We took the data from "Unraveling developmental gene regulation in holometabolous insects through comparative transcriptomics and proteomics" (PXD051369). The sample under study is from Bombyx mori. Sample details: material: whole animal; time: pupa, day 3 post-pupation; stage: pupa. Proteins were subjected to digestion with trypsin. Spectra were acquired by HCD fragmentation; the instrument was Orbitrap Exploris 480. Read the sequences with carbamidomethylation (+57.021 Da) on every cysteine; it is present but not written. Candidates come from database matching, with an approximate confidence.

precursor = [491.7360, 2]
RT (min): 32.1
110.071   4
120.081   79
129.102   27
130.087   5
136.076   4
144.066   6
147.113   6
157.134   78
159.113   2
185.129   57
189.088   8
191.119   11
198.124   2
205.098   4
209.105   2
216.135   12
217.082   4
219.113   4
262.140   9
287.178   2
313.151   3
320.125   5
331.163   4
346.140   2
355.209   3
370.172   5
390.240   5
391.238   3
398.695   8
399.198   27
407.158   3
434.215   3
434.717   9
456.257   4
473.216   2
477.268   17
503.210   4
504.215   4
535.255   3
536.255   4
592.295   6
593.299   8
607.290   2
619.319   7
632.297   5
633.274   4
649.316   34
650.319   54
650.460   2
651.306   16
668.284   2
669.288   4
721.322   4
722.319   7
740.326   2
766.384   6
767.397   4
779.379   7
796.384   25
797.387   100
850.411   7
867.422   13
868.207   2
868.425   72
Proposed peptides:
1. DTFYTHAK [near certain, 99%]
Molecular formula: C45H63N11O14; Calculated mass: 981.4556 Da; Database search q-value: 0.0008; Measured neutral mass: 981.457 Da; Order not shown by the fragments: H6-A7
Marked peaks: imm. H (110.07) | imm. F (120.08) | y1-H2O (129.10) | y1-NH3 (130.09) | imm. Y (136.08) | y1 (147.11) | a2 (189.09) | b2 (217.08) | b3-H2O (346.14) | y3 (355.21) | y7++ (434.22) | y4 (456.26) | y5 (619.32) | y6 (766.38) | y7-NH3 (850.41)
Further peaks fit a co-eluting peptide: IAFGDSKDK [z=2] - b2 (185.13) | y2 (262.14) | y4 (477.27) | y5 (592.30) | y6 (649.32) | y7 (796.38) | y8 (867.42)